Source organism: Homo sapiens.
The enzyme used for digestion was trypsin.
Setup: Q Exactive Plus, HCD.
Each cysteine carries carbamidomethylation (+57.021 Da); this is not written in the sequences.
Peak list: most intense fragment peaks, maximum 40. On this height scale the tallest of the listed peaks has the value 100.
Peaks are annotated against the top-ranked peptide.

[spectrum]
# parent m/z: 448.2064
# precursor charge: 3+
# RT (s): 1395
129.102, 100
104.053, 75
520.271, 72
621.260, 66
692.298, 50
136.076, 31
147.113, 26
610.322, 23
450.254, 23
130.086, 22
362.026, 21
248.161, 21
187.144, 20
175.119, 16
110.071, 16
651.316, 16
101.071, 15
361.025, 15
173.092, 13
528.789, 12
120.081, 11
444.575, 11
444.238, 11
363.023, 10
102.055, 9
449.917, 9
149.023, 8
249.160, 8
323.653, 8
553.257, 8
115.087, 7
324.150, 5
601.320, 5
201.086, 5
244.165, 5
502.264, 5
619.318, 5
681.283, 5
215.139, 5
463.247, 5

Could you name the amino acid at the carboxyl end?
Lysine, K.

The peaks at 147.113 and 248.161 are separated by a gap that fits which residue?
It works out to 101.048, which fits threonine (T) (residue mass 101.048).

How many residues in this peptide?
12 residues in total.

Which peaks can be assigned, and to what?
101.07 is imm(Q), 104.05 is imm(M), 129.10 is y1-H2O+, 130.09 is y1-NH3+, 136.08 is imm(Y), 147.11 is y1+, 248.16 is y2+, 463.25 is y4+, 502.26 is y5-H2O+, 520.27 is y5+, 621.26 is b5+, 651.32 is y6+, 692.30 is b6+

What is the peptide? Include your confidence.
ARDYDAMGSQTK [almost certain, 99%]

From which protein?
RuvB-like 2 (RUVBL2, Q9Y230), residues 212 to 223.

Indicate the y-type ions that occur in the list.
y1, y2, y4, y5 and y6.

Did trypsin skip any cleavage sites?
The number of missed sites is 1: after R2.

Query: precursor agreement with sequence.
Error in ppm: -0.7 (calculated m/z 448.2067).